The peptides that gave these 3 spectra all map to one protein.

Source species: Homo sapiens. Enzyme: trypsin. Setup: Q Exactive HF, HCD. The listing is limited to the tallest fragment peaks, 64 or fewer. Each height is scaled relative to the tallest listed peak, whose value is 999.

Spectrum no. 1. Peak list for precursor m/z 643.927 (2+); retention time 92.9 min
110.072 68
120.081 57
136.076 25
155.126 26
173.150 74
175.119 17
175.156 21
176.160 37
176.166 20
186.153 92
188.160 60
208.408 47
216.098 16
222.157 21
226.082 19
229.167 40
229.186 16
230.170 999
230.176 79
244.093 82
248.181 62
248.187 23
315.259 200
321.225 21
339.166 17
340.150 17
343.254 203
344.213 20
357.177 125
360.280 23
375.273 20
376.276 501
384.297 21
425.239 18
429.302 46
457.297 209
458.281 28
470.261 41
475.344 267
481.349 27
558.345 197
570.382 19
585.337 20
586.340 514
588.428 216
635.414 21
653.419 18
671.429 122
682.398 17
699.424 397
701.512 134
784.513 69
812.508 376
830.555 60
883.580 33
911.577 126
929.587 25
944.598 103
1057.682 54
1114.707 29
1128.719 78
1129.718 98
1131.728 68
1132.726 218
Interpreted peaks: y1+ +K(+229.16) (376.276), y2+ +V (475.344), y3+ +L (588.428), y4+ +L (701.512), y5+ +E (830.555), y6+ +N (944.598), b1+ +(+229.16)-L (343.254), b2+ +N (457.297), b3+ +E (586.340), b4+ +L (699.424), b5+ +L (812.508), b6+ +V (911.577), b4-NH3+ (682.398), a1+ (315.259), a2+ (429.302), a3+ (558.345), a4+ (671.429), a5+ (784.513), a6+ (883.580), p-NH3++ (635.414), int. NE-CO (216.098), int. NE-H2O (226.082), int. NE (244.093), int. NEL-H2O (339.166), int. NEL (357.177), int. NELL (470.261), whole tag (230.170)
Potential peptides:
1) (+229.16)-LNELLVK(+229.16) (prob. 99%)

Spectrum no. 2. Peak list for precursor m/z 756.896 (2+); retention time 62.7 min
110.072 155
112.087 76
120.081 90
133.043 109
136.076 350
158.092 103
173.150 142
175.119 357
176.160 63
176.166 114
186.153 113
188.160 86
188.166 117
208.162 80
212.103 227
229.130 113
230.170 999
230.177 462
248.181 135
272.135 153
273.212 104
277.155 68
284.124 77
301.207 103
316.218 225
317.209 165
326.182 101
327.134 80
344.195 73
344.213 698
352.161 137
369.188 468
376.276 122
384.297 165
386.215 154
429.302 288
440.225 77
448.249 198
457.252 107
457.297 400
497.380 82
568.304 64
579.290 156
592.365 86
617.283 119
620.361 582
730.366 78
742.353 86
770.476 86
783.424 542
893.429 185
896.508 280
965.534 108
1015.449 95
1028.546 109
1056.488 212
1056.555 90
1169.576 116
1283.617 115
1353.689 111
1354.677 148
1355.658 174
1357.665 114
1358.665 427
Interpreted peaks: y1+ +R (175.119), y3+ +PN (386.215), y4+ +A (457.252), y5+ +C(+57.02) (617.283), y6+ +L (730.366), y7+ +Y (893.429), y8+ +Y (1056.488), y9+ +I (1169.576), b1+ +(+229.16)-N (344.213), b2+ +I (457.297), b3+ +Y (620.361), b4+ +Y (783.424), b5+ +L (896.508), y1-NH3+ (158.092), y2-NH3+ (272.135), y3-NH3+ (369.188), y4-NH3+ (440.225), a1+ (316.218), a2+ (429.302), a3+ (592.365), int. PN (212.103), int. IY (277.155), int. YY (327.134), immonium R-NH3 (112.087), immonium C(cam) (133.043), immonium Y (136.076), whole tag (230.170)
Potential peptides:
1) (+229.16)-NIYYLC(+57.02)APNR (prob. 99%)

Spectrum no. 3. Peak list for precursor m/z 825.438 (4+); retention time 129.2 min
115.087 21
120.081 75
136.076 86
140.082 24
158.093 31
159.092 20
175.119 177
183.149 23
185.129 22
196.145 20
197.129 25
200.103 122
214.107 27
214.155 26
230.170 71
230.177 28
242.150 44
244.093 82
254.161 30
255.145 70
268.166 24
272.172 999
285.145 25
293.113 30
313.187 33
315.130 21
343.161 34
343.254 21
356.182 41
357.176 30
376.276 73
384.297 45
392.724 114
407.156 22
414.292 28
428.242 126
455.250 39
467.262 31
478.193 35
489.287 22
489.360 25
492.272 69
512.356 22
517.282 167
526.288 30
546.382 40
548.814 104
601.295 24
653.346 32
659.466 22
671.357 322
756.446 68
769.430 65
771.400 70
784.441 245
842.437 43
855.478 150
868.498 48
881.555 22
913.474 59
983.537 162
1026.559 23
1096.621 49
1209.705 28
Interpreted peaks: y1+ +R (175.119), y2+ +P (272.172), y5+ +VDD (601.295), y7+ +GL (771.400), y8+ +A (842.437), y9+ +A (913.474), y10+ +I (1026.559), b3+ +(+229.16)-ASE (517.282), b5+ +PG (671.357), b6+ +L (784.441), b7+ +A (855.478), b8+ +Q (983.537), b9+ +L (1096.621), b10+ +L (1209.705), y1-NH3+ (158.093), y2-H2O+ (254.161), y2-NH3+ (255.145), b5-H2O+ (653.346), a3+ (489.287), a6+ (756.446), int. LA (185.129), int. AQ (200.103), int. QL-CO (214.155), int. QL (242.150), int. DQ (244.093), int. PGL (268.166), int. YE (293.113), int. LAQ (313.187), int. ENA (315.130), int. VDQ (343.161), int. DQI (357.176), int. YEN (407.156), int. PGLAQ (467.262), int. YENA (478.193), immonium Y (136.076), whole tag (230.170)
Potential peptides:
1) (+229.16)-ASEPGLAQLLVDQIYENAMIAAGLVDDPR (prob. 99%)

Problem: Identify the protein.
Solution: Heat shock protein 75 kDa, mitochondrial (TRAP1, Q12931).

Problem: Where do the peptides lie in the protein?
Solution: NIYYLCAPNR (496-505), ASEPGLAQLLVDQIYENAMIAAGLVDDPR (659-687), LNELLVK (693-699).

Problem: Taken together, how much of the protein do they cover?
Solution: Together they cover 46 out of 704 residues (7%).